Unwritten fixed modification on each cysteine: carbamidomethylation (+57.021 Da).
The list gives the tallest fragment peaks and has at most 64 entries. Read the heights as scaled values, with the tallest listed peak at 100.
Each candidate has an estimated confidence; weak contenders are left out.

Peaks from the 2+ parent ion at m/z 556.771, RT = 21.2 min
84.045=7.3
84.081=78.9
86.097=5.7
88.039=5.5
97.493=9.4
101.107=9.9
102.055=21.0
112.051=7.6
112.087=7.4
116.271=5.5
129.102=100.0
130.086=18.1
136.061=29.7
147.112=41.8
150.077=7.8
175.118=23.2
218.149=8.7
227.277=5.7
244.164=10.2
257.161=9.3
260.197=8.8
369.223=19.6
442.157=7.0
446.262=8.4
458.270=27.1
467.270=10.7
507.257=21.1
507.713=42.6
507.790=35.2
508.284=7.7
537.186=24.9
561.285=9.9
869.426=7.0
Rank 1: KQS(+79.97)KDGEIK
Confidence: 99%
Close rivals: nothing close
Intensity explained: 56% | Order not shown by the fragments: K1-Q2, S3-K4, G6-E7
Annotation: 129.102 (y1-H2O) | 84.081 (immonium K-NH3) | 147.112 (y1) | 507.790 (parent-H3PO4++) | 102.055 (immonium E) | 130.086 (y1-NH3) | 561.285 (y5) | 101.107 (a1) | 257.161 (b2) | 260.197 (y2) | 446.262 (y4) | 84.045 (immonium E-H2O) | 86.097 (immonium L/I) | 88.039 (immonium D)

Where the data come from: Organisms in this study: Macaca mulatta and Rattus norvegicus. The sample: material: dorsolateral prefrontal cortex; time: 28.6 years of age; age group: aged; extract: heat-stable fraction, TiO2 phosphopeptide enrichment. Cleavage enzyme: trypsin. Instrument used: Q Exactive.